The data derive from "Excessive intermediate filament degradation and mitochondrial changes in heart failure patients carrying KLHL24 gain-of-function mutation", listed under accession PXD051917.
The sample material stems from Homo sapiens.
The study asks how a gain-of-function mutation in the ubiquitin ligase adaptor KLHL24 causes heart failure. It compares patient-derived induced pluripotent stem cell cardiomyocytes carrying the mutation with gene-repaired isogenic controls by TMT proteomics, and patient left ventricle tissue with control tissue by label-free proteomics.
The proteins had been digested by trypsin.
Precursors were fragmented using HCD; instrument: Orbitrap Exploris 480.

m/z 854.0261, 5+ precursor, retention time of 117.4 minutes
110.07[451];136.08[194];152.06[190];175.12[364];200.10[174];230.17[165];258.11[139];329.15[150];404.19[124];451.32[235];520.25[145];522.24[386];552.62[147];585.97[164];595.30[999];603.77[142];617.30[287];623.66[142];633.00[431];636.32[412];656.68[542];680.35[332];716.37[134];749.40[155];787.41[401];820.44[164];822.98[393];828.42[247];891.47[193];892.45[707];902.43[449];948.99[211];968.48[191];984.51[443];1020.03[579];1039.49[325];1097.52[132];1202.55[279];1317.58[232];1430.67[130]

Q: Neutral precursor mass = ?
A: The value is 4265.094 Da, the product of (m/z − 1.00728) and 5.

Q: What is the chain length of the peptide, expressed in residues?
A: The peptide has 35 residues.

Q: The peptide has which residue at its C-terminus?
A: Arginine, i.e. R.

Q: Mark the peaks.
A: [(175.12, "y1 +R"), (404.19, "y3 +ND"), (617.30, "y5 +NV"), (716.37, "y6 +V"), (787.41, "y7 +A"), (902.43, "y8 +D"), (1039.49, "y9 +H"), (520.25, "y9++"), (1202.55, "y10 +Y"), (1317.58, "y11 +D"), (1430.67, "y12 +L"), (636.32, "b3 +[TMTpro]-ESD"), (749.40, "b4 +L"), (820.44, "b5 +A"), (891.47, "b6 +A"), (828.42, "b12++"), (552.62, "b12+++"), (892.45, "b13++ +Q"), (595.30, "b13+++"), (948.99, "b14++ +I"), (633.00, "b14+++"), (984.51, "b15++ +A"), (656.68, "b15+++"), (1020.03, "b16++ +A"), (680.35, "b16+++"), (200.10, "int AQ"), (258.11, "int EQ"), (329.15, "int AQE"), (110.07, "H immonium"), (136.08, "Y immonium")]

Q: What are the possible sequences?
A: [TMTpro]-ESDLAAHQDRVEQIAAIAQELNELDYHDAVNVNDR
Reliability: 99%

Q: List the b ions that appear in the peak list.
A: b3, b4, b5, b6, b12, b13, b14, b15 and b16.

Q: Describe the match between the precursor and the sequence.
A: The m/z should be 854.0255 in theory, so the error is +0.7 ppm.